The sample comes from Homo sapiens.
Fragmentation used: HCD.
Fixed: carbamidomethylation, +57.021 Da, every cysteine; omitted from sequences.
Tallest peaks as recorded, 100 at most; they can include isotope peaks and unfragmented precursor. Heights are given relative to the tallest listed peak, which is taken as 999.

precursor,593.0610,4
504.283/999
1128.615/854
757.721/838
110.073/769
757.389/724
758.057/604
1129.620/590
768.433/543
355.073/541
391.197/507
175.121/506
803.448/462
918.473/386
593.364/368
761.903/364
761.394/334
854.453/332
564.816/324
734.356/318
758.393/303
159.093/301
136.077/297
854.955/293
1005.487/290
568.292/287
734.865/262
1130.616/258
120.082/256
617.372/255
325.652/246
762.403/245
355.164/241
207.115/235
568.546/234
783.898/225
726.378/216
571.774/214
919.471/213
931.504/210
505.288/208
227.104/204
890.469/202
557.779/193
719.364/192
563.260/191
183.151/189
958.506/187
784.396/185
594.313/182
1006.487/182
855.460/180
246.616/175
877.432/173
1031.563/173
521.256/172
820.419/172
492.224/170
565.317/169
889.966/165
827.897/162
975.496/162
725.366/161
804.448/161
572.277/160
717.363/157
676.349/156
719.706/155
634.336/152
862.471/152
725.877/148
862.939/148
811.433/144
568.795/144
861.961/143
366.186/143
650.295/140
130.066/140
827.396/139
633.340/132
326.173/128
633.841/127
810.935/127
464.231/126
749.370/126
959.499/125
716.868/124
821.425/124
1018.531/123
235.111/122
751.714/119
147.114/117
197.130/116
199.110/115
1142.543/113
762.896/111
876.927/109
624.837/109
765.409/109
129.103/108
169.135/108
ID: VPEQHASVAGQHPLDWLLTDR
Probability: 0.99
Mods: none | Formula: C105H161N31O32 | Calculated monoisotopic mass: 2368.1924 Da | Precursor error: +9.5 ppm | Matched intensity: 66% | Backbone bonds with an ion: 18 of 20 | Species: Homo sapiens | Precursor neutral mass: 2368.215 Da
Peak labels: 110.073 Imm-H; 159.093 Imm-W; 169.135 a2; 175.121 y1; 197.130 b2; 199.110 int. PE-CO; 227.104 int. PE; 326.173 b3; 355.164 int. PEQ; 366.186 b7-H2O++; 391.197 y3; 492.224 int. PEQH; 504.283 y4; 505.288 y4 13C; 563.260 int. PEQHA; 564.816 y9++; 565.317 y9++ 13C; 568.292 y20++++; 568.546 y20++++ 13C; 568.795 y20++++ 13C2; 617.372 y5; 624.837 y10-NH3++; 633.340 y10++; 633.841 y10++ 13C; 650.295 int. PEQHAS; 716.868 y12-H2O++; 717.363 b14-H2O++; 725.877 y12++; 726.378 b14++; 749.370 b7; 757.389 y20+++; 757.721 y20+++ 13C; 758.057 y20+++ 13C2; 758.393 y20+++ 13C3; 761.394 y13++; 761.903 y13++ 13C; 762.403 y13++ 13C2; 783.898 b15++; 784.396 b15++ 13C; 803.448 y6; 804.448 y6 13C; 810.935 y14++; 811.433 y14++ 13C; 854.453 y15++; 854.955 y15++ 13C; 855.460 y15++ 13C2; 876.927 b16++; 877.432 b16++ 13C; 889.966 y16++; 890.469 y16++ 13C; 918.473 y7; 919.471 y7 13C; 958.506 y17++; 1031.563 y8; 1128.615 y9; 1129.620 y9 13C; 1130.616 y9 13C2